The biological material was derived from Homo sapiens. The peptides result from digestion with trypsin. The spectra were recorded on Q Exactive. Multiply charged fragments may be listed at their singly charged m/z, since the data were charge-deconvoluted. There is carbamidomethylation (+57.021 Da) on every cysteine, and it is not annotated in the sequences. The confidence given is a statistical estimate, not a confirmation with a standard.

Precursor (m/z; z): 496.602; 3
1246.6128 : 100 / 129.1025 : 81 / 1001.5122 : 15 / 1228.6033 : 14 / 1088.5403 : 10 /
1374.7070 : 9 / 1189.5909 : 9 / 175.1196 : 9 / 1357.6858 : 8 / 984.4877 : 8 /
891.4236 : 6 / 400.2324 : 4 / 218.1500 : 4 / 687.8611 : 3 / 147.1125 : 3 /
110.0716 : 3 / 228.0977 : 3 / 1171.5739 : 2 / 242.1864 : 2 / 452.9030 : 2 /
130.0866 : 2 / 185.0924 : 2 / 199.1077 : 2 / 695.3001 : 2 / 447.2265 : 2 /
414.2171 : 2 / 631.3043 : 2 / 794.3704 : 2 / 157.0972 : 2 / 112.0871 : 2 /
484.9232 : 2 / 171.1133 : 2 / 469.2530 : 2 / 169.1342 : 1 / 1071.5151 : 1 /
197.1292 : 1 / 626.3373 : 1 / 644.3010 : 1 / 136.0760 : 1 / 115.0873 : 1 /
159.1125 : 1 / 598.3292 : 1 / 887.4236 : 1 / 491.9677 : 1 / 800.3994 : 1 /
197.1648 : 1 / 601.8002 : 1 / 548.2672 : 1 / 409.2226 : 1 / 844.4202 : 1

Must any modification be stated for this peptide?
No, none.

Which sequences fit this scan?
1. LKGTSPSSSSRPQR 0.99

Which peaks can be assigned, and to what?
* 175.1196 = y(1) +R
* 400.2324 = y(3) +PQ
* 409.2226 = y(7)^2
* 1001.5122 = y(9) +PS
* 1088.5403 = y(10) +S
* 1189.5909 = y(11) +T
* 1246.6128 = y(12) +G
* 1374.7070 = y(13) +K
* 687.8611 = y(13)^2
* 242.1864 = b(2) +LK
* 626.3373 = y(5)-NH3
* 800.3994 = y(7)-NH3
* 887.4236 = y(8)-NH3
* 984.4877 = y(9)-NH3
* 1071.5151 = y(10)-NH3
* 1171.5739 = y(11)-H2O
* 1228.6033 = y(12)-H2O
* 1357.6858 = y(13)-NH3
* 414.2171 = b(9)-H2O^2
* 157.0972 = internal SP-CO
* 185.0924 = internal SP
* 469.2530 = internal SRPQ
* 112.0871 = R-NH3 immonium

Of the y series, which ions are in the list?
y1, y3, y7, y9, y10, y11, y12 and y13.